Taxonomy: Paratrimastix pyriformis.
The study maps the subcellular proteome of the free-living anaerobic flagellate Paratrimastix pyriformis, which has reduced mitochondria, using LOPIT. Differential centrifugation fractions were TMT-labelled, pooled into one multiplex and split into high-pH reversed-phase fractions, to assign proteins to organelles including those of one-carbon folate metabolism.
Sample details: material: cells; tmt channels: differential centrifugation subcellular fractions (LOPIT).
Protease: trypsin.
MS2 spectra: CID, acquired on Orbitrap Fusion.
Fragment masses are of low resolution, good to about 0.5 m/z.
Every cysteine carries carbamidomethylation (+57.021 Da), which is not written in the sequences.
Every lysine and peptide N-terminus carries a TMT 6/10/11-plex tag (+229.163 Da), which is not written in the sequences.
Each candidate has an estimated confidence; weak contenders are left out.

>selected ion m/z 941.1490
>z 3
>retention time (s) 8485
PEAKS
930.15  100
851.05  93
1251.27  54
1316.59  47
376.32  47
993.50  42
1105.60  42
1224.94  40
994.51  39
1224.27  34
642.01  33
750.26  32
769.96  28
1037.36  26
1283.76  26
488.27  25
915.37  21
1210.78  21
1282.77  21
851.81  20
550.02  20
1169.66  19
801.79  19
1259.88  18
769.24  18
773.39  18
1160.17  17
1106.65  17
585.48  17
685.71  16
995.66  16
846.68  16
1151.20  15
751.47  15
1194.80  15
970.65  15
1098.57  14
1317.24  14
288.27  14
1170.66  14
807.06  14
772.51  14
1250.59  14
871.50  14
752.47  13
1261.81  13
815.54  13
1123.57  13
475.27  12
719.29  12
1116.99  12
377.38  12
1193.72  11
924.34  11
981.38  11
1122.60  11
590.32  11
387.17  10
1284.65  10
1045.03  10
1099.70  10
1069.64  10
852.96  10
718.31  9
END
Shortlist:
  LVEGNENLALSCVAEGWCDVK, probability 0.99
Modifications: only the fixed ones
Calculated monoisotopic mass: 2820.4192 Da
Error: +2.1 ppm
Intensity explained: 23%
Neutral mass: 2820.425 Da
Termini: one end was not made by the enzyme
Stretches of unproven order: L1-E6, N7-L8, C12-V13, G16-W17
Fragment matches: 376.32 = y1 | 993.50 = y6 | 642.01 = b10²⁺ | 750.26 = y4 | 1282.77 = b10 | 1169.66 = b9 | 685.71 = b11²⁺ | 1098.57 = b8 | 1170.66 = b9+i | 871.50 = b6 | 475.27 = y2 | 377.38 = y1+i | 1193.72 = y8 | 1122.60 = y7 | 590.32 = y3 | 1099.70 = b8+i